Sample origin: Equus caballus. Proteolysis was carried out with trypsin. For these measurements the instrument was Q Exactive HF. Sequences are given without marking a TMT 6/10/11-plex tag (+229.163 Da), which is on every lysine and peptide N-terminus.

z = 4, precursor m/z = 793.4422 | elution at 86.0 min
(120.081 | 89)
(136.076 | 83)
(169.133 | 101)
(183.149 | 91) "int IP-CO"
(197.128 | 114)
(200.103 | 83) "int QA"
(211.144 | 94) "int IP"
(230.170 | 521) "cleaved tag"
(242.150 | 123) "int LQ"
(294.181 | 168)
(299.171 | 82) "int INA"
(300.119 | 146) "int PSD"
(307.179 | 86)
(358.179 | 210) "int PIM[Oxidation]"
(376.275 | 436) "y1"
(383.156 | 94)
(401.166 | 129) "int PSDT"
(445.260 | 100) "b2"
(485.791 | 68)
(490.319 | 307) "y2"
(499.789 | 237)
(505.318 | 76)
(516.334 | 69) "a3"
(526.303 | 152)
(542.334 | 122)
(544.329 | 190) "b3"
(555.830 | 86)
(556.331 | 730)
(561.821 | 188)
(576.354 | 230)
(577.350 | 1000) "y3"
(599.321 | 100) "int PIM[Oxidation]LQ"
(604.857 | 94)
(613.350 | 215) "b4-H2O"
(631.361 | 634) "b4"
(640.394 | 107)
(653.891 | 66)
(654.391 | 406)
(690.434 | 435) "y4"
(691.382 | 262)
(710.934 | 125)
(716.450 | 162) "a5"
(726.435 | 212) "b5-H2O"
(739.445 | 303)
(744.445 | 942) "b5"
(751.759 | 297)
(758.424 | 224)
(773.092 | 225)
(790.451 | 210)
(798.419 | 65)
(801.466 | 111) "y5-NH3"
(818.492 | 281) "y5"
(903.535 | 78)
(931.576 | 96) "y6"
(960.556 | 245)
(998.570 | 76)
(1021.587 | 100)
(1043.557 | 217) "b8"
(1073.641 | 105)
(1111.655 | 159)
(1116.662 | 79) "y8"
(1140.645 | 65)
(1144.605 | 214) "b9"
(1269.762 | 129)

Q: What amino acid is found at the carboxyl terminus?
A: K, lysine.

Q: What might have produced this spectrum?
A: TNVSIPSDTPIM[Oxidation]LQAQINALQISNK [confident]